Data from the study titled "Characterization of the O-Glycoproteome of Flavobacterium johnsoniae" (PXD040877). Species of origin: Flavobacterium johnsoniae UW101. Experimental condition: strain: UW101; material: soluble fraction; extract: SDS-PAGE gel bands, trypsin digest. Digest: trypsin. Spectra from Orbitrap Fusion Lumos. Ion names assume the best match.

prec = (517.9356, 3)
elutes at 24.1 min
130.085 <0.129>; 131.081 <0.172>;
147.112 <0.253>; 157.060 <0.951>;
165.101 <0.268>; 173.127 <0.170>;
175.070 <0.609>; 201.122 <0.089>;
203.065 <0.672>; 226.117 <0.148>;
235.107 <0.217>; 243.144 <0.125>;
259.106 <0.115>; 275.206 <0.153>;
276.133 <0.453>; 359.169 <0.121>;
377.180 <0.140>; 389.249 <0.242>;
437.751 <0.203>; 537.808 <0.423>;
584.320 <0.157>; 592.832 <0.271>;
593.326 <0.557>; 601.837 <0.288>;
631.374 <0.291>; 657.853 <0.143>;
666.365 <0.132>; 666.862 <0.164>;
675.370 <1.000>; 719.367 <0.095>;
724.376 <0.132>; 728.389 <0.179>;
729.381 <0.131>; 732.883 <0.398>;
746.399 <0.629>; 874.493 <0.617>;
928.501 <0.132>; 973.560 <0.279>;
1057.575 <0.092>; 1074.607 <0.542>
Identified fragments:
y1 +K 147.112
y2 +K 275.206
y3 +N 389.249
y5 +LE 631.374
y6 +D 746.399
y7 +K 874.493
y7²⁺ 437.751
y8 +V 973.560
y9 +T 1074.607
y9²⁺ 537.808
y10²⁺ +Q 601.837
y11²⁺ +F 675.370
y12²⁺ +D 732.883
b2 +SD 203.065
y1-NH3 130.085
y6-H2O 728.389
y9-NH3 1057.575
y10-H2O²⁺ 592.832
y10-NH3²⁺ 593.326
y11-H2O²⁺ 666.365
y11-NH3²⁺ 666.862
y12-NH3²⁺ 724.376
a2 175.070
internal TV-CO 173.127
internal TV 201.122
internal NK 243.144
internal FQ 276.133
internal FQT-H2O 359.169
internal FQT 377.180
Peptide call: SDFQTVKDLENKK, probability 99%
Mods: none; Chemical formula: C67H110N18O24; Calculated mass: 1550.7940 Da; Intensity explained: 79%; Source protein: ABC-type nitrate/sulfonate/bicarbonate transport systems periplasmic components-like protein (Fjoh_2834, A5FG09); Residues: 95-107; Neutral mass: 1550.785 Da